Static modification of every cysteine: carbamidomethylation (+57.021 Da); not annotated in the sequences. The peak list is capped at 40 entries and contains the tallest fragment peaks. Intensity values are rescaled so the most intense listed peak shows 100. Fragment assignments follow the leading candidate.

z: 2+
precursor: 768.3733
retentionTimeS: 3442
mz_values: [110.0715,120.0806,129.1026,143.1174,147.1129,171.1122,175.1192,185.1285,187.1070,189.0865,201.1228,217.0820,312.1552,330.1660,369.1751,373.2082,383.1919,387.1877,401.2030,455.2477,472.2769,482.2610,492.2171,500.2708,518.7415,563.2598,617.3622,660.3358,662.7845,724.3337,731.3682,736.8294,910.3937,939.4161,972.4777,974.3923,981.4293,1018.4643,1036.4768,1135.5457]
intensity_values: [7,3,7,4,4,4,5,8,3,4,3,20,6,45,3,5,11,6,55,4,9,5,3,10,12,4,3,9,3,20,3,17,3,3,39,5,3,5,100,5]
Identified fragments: 120.0806 imm(F), 129.1026 y1-18, 143.1174 internal AV-28, 147.1129 y1, 171.1122 internal AV, 185.1285 internal LA, 189.0865 a2, 217.0820 b2, 312.1552 b3-18, 330.1660 b3, 373.2082 a4, 383.1919 b4-18, 401.2030 b4, 472.2769 a5, 482.2610 b5-18, 500.2708 b5, 518.7415 y10^2+, 660.3358 y13^2+, 724.3337 y6, 731.3682 y7-64, 939.4161 y9, 972.4777 y10-64, 1018.4643 y10-18, 1036.4768 y10, 1135.5457 y11
Proposed sequence: SELAVPGSAPGM[Oxidation]FEK - 98%
Modified residues: oxidation on M12
Elemental formula: C67H106N16O23S
Monoisotopic mass: 1534.7337 Da
Precursor mass error: -1.1 ppm
Measured neutral mass: 1534.732 Da
Order taken from the database: S1-E2, G7-A9, P10-E14

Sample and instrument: Sample organism: Methylocystis hydrogenophila. Experimental condition: strain: SC2; material: cells. Proteolysis: trypsin. MS used: Q Exactive.